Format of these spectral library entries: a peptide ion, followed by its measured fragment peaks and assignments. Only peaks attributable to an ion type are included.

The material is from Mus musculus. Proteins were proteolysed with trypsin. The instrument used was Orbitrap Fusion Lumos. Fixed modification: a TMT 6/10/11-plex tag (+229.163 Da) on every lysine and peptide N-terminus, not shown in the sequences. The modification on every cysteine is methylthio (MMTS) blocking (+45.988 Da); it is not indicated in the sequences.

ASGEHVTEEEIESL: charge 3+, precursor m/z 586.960
102.055	109	imm. E
110.071	130	imm. H
132.102	267	y1
199.071	52	internal ES-H2O
201.123	98	y2-H2O
203.103	27	internal TE-CO
213.087	26	internal TE-H2O
215.139	25	internal EI-CO
217.082	23	internal ES
219.134	412	y2
230.170	123	cleaved tag
231.097	88	internal TE
241.082	66	internal EE-H2O
243.134	35	internal EI
259.092	82	internal EE
330.166	38	y3-H2O
342.130	25	internal TEE-H2O
347.180	22	b5-H2O(2+)
356.185	765	b5(2+)
360.140	80	internal TEE
370.124	37	internal EEE-H2O
388.135	54	internal EEE
405.719	297	b6(2+)
447.237	210	b7-H2O(2+)
456.243	378	b7(2+)
489.182	93	internal TEEE
511.759	282	b8-H2O(2+)
520.764	375	b8(2+)
546.308	38	a4
574.303	411	b4
576.280	91	b9-H2O(2+)
585.285	802	b9(2+)
640.801	164	b10-H2O(2+)
649.806	999	b10(2+)
683.366	71	a5
706.349	68	b11(2+)
711.362	430	b5
770.869	24	b12(2+)
782.436	46	a6
810.430	309	b6
911.478	66	b7
1040.519	28	b8
Reliability: firm

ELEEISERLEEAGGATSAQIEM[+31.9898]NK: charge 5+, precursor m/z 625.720
101.071	93	imm. Q
102.055	154	imm. E
159.076	49	internal SA
200.103	83	internal AQ
230.170	422	cleaved tag
243.134	70	internal LE
269.124	52	internal SAQ-H2O
287.135	96	internal SAQ
359.213	138	b1
376.276	498	y1
388.183	69	internal TSAQ
472.297	187	b2
473.294	130	y2-NH3
490.319	550	y2
601.339	347	b3
608.325	121	b8(2+)
636.322	77	y3-NH3
653.349	743	y3
702.388	88	a4
729.388	362	b10(2+)
730.383	722	b4
764.381	193	y4-H2O
765.370	96	y4-NH3
782.392	719	y4
784.905	67	b11-H2O(2+)
793.909	899	b11(2+)
829.428	300	b12(2+)
843.465	80	b5
857.938	334	b13(2+)
877.445	70	b14-H2O(2+)
886.449	999	b14(2+)
895.474	300	y5
921.967	327	b15(2+)
963.484	88	b16-H2O(2+)
972.490	96	b16(2+)
1007.002	139	b17-H2O(2+)
1016.007	61	b17(2+)
1023.533	82	y6
1042.519	134	b18-H2O(2+)
1051.526	55	b18(2+)
1115.556	70	b19(2+)
Reliability: good